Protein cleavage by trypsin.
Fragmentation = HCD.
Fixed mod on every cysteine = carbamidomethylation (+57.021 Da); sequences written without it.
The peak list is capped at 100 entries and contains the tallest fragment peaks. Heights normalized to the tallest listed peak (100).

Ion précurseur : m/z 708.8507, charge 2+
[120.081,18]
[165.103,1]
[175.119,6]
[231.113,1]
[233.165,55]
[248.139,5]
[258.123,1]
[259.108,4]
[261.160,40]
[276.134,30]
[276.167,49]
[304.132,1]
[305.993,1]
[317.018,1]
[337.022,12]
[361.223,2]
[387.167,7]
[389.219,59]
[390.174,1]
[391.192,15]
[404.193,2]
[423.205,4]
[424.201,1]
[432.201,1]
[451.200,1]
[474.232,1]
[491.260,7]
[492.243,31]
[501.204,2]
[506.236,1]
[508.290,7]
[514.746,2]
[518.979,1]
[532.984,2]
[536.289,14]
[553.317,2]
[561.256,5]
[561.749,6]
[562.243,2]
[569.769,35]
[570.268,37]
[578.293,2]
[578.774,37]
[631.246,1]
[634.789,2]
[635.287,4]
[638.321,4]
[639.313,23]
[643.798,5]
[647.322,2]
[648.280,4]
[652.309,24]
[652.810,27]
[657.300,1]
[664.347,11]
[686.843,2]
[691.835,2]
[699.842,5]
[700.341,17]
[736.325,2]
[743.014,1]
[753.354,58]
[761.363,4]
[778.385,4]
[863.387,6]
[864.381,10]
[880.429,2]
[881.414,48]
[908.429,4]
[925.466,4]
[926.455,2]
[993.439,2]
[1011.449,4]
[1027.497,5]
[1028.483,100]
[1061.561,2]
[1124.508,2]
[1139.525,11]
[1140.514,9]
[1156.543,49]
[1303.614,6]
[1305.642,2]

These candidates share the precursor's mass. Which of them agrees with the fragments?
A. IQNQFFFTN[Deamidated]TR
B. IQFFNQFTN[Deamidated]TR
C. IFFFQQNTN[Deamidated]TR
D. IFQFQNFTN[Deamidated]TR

D, namely IFQFQNFTN[Deamidated]TR.

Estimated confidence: confident, 99%
Peak labels: y1 (175.119); y2 (276.167); y3 (391.192); y4 (492.243); y5 (639.313); y6 (753.354); y7 (881.414); y8 (1028.483); y8(2+) (514.746); y9 (1156.543); y9(2+) (578.774); y10 (1303.614); y10(2+) (652.309); b2 (261.160); b3 (389.219); b4 (536.289); b5 (664.347); b6 (778.385); b7 (925.466); y4-18 (474.232); y6-17 (736.325); y7-17 (864.381); y7-18(2+) (432.201); y8-17 (1011.449); y8-17(2+) (506.236); y9-17 (1139.525); y9-18(2+) (569.769); y10-17(2+) (643.798); b5-17 (647.322); b6-17 (761.363); b7-17 (908.429); b9-17 (1124.508); a2 (233.165); a3 (361.223); a4 (508.290); prec-18(2+) (699.842); prec-17(2+) (700.341); internal-FQ-28 (248.139); internal-FQ (276.134); internal-QFQ (404.193); internal-FQF (423.205); imm. F (120.081); y9-18(2+) iso1 (570.268); y10(2+) iso1 (652.810)